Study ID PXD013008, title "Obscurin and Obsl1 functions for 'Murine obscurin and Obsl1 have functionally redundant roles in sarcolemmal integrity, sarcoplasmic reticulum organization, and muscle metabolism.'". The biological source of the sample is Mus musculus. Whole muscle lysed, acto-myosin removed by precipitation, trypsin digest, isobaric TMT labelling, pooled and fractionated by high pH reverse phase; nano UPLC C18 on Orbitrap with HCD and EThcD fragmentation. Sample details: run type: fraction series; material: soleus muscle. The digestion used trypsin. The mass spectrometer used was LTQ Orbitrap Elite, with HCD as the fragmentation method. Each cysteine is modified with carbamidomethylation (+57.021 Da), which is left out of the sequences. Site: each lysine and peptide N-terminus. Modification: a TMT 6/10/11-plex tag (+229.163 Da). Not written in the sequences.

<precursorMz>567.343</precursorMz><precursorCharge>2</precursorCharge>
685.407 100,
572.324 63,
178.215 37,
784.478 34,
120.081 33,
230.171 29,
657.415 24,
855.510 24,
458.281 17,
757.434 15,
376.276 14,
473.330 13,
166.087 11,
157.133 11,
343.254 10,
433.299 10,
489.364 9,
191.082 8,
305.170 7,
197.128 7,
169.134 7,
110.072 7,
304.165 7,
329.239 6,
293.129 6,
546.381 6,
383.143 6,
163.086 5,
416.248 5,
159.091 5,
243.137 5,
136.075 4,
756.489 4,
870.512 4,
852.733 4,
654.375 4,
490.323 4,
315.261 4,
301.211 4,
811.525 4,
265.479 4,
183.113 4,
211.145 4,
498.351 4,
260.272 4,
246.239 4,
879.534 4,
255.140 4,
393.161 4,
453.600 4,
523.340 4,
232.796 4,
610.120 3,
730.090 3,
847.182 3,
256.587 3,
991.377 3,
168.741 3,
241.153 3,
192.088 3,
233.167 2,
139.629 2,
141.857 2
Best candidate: LDNLVAIF
Confidence in the match: firm, 99%
Alternative assignments: none
Mods: only the fixed ones
Chemical formula: C51[13C]4H89N10[15N]O14
Monoisotopic mass: 1132.6695 Da
Explained intensity: 53%
Cleavage: one end was not made by the enzyme
Residues the ladder does not order: none
Annotation: 120.081 Imm-F | 166.087 y1 | 230.171 intact tag | 315.261 a1 | 343.254 b1 | 458.281 b2 | 572.324 b3 | 657.415 a4 | 685.407 b4 | 784.478 b5 | 855.510 b6